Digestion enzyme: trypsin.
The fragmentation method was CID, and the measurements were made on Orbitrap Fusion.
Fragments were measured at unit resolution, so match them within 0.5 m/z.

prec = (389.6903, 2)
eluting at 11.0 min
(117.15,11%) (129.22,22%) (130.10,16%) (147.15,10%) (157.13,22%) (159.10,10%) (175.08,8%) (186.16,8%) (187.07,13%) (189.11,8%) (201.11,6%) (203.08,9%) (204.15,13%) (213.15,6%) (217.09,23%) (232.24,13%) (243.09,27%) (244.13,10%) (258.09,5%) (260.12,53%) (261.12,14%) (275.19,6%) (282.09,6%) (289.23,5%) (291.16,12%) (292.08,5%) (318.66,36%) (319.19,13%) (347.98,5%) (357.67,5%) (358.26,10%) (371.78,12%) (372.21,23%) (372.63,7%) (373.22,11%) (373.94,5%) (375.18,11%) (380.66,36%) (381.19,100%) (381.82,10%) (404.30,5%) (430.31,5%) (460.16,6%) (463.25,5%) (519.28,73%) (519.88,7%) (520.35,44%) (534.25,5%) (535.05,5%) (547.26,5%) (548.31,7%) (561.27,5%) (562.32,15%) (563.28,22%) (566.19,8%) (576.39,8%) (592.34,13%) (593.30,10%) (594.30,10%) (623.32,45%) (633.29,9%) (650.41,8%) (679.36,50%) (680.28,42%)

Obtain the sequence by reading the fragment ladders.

Taking the precursor at m/z 389.6903 with its charge of 2+, we get a neutral mass of 777.366 Da.

y series from the C-terminal end, starting value H2O + H+ (19.018):
y1 147.15: +128.13 = K/Q
y2 204.15: +57.00 = G
y3 291.16: +87.01 = S
y4 404.30: +113.14 = L/I
y5 519.28: +114.98 = D
y6 679.36: +160.08 = C(+57.02)
Between the last y ion and the whole peptide (MH+): 99.01 = V

b ladder (N-terminus first), start = proton (1.007):
b2 260.12: +259.11 = a gap, perhaps C(+57.02) + V, or K/Q + M
b3 375.18: +115.06 = D

Peptide matched to the spectrum: VC(+57.02)DISGK, computed mass 777.369 Da. Telling L from I or K from Q takes more than these masses.

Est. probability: 0.99
Peak assignments:
147.15	y1
186.16	y2-H2O
187.07	y2-NH3
204.15	y2
260.12	b2
291.16	y3
375.18	b3
380.66	precursor-H2O²⁺
404.30	y4
519.28	y5
547.26	a5
679.36	y6